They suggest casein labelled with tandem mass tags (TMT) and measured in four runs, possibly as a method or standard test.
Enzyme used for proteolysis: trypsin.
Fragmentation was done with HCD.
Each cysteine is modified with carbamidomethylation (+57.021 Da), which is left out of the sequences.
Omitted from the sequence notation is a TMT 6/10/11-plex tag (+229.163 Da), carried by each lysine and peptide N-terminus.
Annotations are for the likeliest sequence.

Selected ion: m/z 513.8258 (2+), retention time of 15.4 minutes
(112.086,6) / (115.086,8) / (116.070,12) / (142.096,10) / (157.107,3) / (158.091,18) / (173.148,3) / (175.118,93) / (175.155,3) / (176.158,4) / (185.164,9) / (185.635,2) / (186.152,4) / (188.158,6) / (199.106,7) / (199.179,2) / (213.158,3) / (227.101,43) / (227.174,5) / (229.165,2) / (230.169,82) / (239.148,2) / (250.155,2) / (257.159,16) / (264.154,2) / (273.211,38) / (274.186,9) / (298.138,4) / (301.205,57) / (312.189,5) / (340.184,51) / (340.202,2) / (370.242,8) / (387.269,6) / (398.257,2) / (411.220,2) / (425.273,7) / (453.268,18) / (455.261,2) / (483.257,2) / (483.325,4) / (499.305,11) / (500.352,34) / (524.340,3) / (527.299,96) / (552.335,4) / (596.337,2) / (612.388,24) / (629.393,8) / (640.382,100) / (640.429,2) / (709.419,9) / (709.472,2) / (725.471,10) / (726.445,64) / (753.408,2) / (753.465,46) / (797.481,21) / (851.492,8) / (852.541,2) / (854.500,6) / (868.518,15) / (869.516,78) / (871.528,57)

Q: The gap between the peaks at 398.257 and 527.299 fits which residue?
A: Difference 129.042, in line with glutamate (E) (residue mass 129.043).

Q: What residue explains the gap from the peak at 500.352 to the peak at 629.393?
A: Here the gap is 129.041, a match for glutamate (E) with its residue mass of 129.043.

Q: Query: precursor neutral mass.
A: 1025.637 Da, i.e. (m/z − 1.00728) × 2.

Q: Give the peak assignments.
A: imm(R-NH3) at 112.086 | y1-H2O at 157.107 | y1-NH3 at 158.091 | y1 at 175.118 | int(LV-CO) at 185.164 | int(PE-CO) at 199.106 | int(IL-CO) at 199.179 | int(LV) at 213.158 | int(PE) at 227.101 | int(IL) at 227.174 | tag ion at 230.169 | y2-NH3 at 257.159 | a1 at 273.211 | y2 at 274.186 | b1 at 301.205 | int(PEI) at 340.184 | y3-NH3 at 370.242 | y3 at 387.269 | b2 at 398.257 | int(PEIL) at 453.268 | y4-NH3 at 483.325 | a3 at 499.305 | y4 at 500.352 | b3 at 527.299 | int(PEILV) at 552.335 | a4 at 612.388 | y5 at 629.393 | b4 at 640.382 | y6-NH3 at 709.419 | a5 at 725.471 | y6 at 726.445 | b5 at 753.465

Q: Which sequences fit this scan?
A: APEILVR
Est. probability: 0.99
Runners-up: none

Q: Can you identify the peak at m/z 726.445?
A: At m/z 726.445 the ion is y6, which denotes the last 6 residues (PEILVR), charge 1+.